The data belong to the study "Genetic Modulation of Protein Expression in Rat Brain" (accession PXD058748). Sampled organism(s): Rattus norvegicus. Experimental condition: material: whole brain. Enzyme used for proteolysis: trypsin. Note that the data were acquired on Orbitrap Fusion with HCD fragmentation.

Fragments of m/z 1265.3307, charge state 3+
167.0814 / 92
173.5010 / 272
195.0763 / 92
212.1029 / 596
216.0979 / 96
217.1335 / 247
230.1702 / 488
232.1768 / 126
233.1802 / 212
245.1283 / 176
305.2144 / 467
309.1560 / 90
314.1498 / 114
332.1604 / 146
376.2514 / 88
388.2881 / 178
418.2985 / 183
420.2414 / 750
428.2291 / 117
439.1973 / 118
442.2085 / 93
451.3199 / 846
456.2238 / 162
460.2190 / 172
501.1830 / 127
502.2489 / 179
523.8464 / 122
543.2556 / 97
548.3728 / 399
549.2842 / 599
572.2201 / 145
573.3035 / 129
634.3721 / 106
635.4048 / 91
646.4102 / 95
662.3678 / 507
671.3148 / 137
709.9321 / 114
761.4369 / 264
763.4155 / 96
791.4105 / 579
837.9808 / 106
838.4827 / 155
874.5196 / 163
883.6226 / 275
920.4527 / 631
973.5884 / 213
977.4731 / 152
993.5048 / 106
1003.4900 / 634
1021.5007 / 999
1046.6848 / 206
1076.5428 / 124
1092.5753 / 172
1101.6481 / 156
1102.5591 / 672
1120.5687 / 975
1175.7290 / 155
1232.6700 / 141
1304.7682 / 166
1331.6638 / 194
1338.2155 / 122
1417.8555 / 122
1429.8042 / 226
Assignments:
- y1 +K(tmtpro), 451.3199
- y2 +K(tmtpro), 883.6226
- y3 +Y, 1046.6848
- y3(2+), 523.8464
- y4 +E, 1175.7290
- y5 +E, 1304.7682
- y6 +L, 1417.8555
- y8(2+) +QE, 837.9808
- b1 +(tmtpro)-D, 420.2414
- b2 +E, 549.2842
- b3 +L, 662.3678
- b4 +E, 791.4105
- b5 +E, 920.4527
- b6 +T, 1021.5007
- b7 +V, 1120.5687
- b9 +PN, 1331.6638
- b6-H2O, 1003.4900
- b7-H2O, 1102.5591
- a3, 634.3721
- a4, 763.4155
- a6, 993.5048
- a7, 1092.5753
- int PN, 212.1029
- int SQ, 216.0979
- int PF-CO, 217.1335
- int PF, 245.1283
- int PNP, 309.1560
- int PFS-H2O, 314.1498
- int PFS, 332.1604
- int PNPF, 456.2238
- int PFSQ, 460.2190
- int PNPFS, 543.2556
- int PFSQL, 573.3035
- int PNPFSQ, 671.3148
- intact tag, 305.2144
- y8(2+) iso1, 838.4827
Best candidate: (tmtpro)-DELEETVPNPFSQLTDQELEEYK(tmtpro)K(tmtpro) - firm, 99%
Mods: a TMTpro tag on the N-terminus, a TMTpro tag on K23 and a TMTpro tag on K24 | Calculated mass: 3792.9767 Da | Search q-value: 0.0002 | Protein's organism: Rattus norvegicus